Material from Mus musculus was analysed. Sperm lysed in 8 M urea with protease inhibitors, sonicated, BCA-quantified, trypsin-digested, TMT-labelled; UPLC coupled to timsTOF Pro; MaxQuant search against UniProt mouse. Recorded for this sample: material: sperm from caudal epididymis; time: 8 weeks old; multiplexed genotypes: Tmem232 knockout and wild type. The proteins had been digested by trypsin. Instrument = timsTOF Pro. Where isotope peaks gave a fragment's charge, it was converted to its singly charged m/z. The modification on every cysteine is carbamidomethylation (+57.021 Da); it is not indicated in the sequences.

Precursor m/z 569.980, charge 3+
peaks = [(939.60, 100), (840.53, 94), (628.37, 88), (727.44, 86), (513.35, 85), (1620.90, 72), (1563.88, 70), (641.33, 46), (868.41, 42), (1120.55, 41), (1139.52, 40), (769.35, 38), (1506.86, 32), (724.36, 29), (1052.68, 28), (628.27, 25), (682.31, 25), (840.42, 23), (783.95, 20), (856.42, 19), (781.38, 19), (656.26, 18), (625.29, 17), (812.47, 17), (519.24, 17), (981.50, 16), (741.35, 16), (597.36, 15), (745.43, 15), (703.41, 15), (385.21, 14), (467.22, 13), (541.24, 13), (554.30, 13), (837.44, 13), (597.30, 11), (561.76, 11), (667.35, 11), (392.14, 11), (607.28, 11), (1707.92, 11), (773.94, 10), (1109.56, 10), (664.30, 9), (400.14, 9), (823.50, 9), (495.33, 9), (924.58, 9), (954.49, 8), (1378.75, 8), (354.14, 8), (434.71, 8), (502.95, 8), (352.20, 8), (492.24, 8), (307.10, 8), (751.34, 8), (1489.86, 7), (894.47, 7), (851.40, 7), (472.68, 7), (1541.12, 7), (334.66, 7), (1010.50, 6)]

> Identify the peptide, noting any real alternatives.
1. SGGTDTHLVLVDLRPK: high

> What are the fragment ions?
y8+ 939.60, y7+ 840.53, y5+ 628.37, y6+ 727.44, y4+ 513.35, y15+ 1620.90, y14+ 1563.88, b9+ 868.41, b8+ 769.35, y13+ 1506.86, y9+ 1052.68, a7+ 628.27, a9+ 840.42, b7+ 656.26, b10+ 981.50, a8+ 741.35, y13-NH3++ 745.43, y12++ 703.41, y14-NH3++ 773.94, b5-H2O+ 400.14, y7-NH3+ 823.50, internal-DTH 354.14, b9++ 434.71, internal-THL 352.20, b8-H2O+ 751.34

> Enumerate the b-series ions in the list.
b7, b8, b9 and b10.

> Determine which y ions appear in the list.
y4, y5, y6, y7, y8, y9, y12, y13, y14 and y15.